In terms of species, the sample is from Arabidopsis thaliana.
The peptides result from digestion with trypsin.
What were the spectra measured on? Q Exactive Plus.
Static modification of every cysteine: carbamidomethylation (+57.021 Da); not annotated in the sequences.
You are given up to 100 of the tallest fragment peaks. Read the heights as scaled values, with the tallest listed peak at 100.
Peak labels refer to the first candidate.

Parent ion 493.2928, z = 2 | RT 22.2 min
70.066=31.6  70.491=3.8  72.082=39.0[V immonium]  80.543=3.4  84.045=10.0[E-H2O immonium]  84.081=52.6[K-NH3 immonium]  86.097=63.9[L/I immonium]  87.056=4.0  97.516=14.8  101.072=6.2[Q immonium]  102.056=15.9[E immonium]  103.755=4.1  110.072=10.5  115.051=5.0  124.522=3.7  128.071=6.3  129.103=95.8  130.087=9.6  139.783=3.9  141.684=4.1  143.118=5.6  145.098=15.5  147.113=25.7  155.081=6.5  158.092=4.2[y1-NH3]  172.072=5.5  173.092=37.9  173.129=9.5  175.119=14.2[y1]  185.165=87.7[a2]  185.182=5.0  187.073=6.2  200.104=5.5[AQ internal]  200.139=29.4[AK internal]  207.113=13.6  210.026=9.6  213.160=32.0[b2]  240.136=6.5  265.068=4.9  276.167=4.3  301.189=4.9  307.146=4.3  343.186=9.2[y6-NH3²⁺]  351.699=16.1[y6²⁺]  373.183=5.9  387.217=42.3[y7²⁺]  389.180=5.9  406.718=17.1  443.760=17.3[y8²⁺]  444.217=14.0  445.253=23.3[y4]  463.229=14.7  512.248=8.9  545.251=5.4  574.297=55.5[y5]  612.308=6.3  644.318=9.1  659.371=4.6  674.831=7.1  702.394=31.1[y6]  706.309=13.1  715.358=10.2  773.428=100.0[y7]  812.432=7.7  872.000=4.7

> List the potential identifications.
VIAKEAAQR, 99%

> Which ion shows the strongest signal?
m/z 773.428 represents y7, namely the last 7 residues (AKEAAQR), charge 1+.

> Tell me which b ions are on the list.
b2.

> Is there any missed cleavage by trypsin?
1, namely after K4.

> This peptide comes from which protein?
Large ribosomal subunit protein eL8z (RPL7AA, P49692), residues 247 to 255; number of other genes with the same peptide: 4.